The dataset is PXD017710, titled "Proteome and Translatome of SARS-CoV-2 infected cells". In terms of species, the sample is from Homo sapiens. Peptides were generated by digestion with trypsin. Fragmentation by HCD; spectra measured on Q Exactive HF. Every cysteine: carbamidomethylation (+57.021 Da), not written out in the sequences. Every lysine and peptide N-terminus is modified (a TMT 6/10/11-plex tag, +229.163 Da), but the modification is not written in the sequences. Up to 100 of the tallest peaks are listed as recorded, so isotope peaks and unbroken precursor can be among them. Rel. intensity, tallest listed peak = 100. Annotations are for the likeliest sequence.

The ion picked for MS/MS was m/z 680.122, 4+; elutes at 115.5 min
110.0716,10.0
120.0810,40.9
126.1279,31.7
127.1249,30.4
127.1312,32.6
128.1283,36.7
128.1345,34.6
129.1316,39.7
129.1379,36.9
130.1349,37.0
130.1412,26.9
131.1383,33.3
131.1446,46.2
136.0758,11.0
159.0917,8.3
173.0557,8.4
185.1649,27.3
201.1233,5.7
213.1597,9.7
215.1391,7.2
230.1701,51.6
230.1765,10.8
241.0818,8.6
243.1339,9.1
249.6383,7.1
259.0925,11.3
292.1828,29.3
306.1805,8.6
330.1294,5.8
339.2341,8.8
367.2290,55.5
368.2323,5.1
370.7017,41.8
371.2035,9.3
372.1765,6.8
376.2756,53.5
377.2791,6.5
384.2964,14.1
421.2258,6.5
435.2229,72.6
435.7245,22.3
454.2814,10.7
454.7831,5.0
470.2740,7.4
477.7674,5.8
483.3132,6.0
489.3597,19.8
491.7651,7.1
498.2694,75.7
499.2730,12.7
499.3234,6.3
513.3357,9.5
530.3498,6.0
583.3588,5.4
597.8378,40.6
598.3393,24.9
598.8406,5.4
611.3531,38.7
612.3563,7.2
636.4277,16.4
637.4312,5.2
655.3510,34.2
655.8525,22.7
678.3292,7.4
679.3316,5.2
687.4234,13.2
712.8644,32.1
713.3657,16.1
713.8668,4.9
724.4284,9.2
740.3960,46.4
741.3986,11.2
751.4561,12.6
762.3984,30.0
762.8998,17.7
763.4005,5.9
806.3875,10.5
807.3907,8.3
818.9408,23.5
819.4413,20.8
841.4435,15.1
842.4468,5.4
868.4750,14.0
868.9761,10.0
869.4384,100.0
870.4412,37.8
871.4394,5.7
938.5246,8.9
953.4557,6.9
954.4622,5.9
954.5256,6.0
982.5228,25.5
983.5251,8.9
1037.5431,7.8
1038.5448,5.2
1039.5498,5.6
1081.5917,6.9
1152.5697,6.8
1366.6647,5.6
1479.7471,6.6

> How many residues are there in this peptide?
19 residues in total.

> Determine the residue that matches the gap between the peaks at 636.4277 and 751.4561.
Subtraction gives 115.0284, which matches the residue mass of aspartate (D) (115.0269).

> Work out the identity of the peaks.
376.2756: y1 +K, 489.3597: y2 +L, 636.4277: y3 +F, 751.4561: y4 +D, 454.2814: y5^2 +R, 655.3510: y9^2, 712.8644: y10^2 +D, 818.9408: y12^2 +LV, 868.4750: y13^2 +V, 367.2290: b1 +H, 498.2694: b2 +M, 249.6383: b2^2, 611.3531: b3 +I, 306.1805: b3^2, 740.3960: b4 +E, 370.7017: b4^2, 869.4384: b5 +E, 435.2229: b5^2, 982.5228: b6 +I, 491.7651: b6^2, 1081.5917: b7 +V, 597.8378: b8^2 +L, 762.3984: b11^2 +VDD, 841.4435: b13^2 +AS, 339.2341: a1, 470.2740: a2, 583.3588: a3, 954.5256: a6, 185.1649: int. IV-CO, 213.1597: int. IV, 215.1391: int. IE-CO, 241.0818: int. EE-H2O, 243.1339: int. IE, 259.0925: int. EE, 330.1294: int. VDD, 372.1765: int. IEE, 110.0716: imm(H), 120.0810: imm(F), 230.1701: whole tag, 126.1279: tag reporter, 127.1249: tag reporter, 127.1312: tag reporter, 128.1283: tag reporter, 128.1345: tag reporter, 129.1316: tag reporter, 129.1379: tag reporter, 130.1349: tag reporter, 130.1412: tag reporter, 131.1383: tag reporter, 131.1446: tag reporter, 368.2323: b1 isotope, 371.2035: b4^2 isotope, 377.2791: y1 isotope, 435.7245: b5^2 isotope, 454.7831: y5^2 isotope, 499.2730: b2 isotope, 598.3393: b8^2 isotope, 598.8406: b8^2 2nd isotope, 612.3563: b3 isotope, 637.4312: y3 isotope, 655.8525: y9^2 isotope, 713.3657: y10^2 isotope, 713.8668: y10^2 2nd isotope, 741.3986: b4 isotope, 762.8998: b11^2 isotope, 763.4005: b11^2 2nd isotope, 819.4413: y12^2 isotope, 868.9761: y13^2 isotope, 870.4412: b5 isotope, 871.4394: b5 2nd isotope, 983.5251: b6 isotope

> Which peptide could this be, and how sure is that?
HMIEEIVLVDDASERDFLK
Match confidence: almost certain

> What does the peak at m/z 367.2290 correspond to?
That peak, m/z 367.2290, is b1: the first residue (H), charge 1+.

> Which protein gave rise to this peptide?
Polypeptide N-acetylgalactosaminyltransferase 1 (GALNT1, Q10472), residues 146 to 164.

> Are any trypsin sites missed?
missed=1; after R15.